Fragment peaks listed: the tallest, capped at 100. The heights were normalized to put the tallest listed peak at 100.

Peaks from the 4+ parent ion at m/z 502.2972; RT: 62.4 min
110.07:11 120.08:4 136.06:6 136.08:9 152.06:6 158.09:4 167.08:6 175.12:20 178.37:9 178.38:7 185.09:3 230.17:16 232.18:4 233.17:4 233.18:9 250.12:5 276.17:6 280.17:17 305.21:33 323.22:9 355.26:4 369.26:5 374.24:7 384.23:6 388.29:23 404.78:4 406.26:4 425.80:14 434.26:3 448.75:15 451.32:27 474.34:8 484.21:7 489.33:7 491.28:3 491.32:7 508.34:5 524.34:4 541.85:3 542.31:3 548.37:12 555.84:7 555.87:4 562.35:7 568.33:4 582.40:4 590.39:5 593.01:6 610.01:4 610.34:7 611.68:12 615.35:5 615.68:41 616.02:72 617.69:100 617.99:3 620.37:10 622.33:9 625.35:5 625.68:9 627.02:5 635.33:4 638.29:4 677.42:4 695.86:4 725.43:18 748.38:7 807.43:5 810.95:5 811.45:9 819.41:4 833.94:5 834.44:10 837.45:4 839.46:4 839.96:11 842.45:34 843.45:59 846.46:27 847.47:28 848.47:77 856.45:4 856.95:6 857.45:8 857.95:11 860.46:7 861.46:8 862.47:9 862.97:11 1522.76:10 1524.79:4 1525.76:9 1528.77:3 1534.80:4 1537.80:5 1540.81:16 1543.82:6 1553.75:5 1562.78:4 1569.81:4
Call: (+304.21)-K(+304.21)LMEEC(+57.02)K(+304.21)R (90%)
Modified residues: a TMTpro tag on the N-terminus, a TMTpro tag on K1, carbamidomethylation on C6 and a TMTpro tag on K7; Theoretical neutral mass: 2005.1634 Da; Share of listed intensity explained: 11%; Bonds covered: 6 of 7; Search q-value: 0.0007; Species: Mus musculus; Neutral mass: 2005.160 Da
Ions assigned:
y1-NH3: 158.09
y1: 175.12
tag ion: 305.21
b1 2+: 369.26
y3 2+: 384.23
b2 2+: 425.80
y4 2+: 448.75
b3 2+: 491.32
b4 2+: 555.84
y2-NH3: 590.39
b5 2+: 620.37
y7 2+: 635.33

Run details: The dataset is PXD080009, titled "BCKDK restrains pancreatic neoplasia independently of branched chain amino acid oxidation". Species of origin: Mus musculus. Pancreas ground under liquid nitrogen, lysed with SDC, S-trap tryptic digestion, TMTpro 16-plex labelling, Fe-NTA phosphopeptide enrichment, nanoLC Orbitrap Fusion Lumos with FAIMS, DDA hrMS2. The proteins were cleaved with trypsin. Precursors were fragmented using HCD; instrument: Orbitrap Fusion Lumos.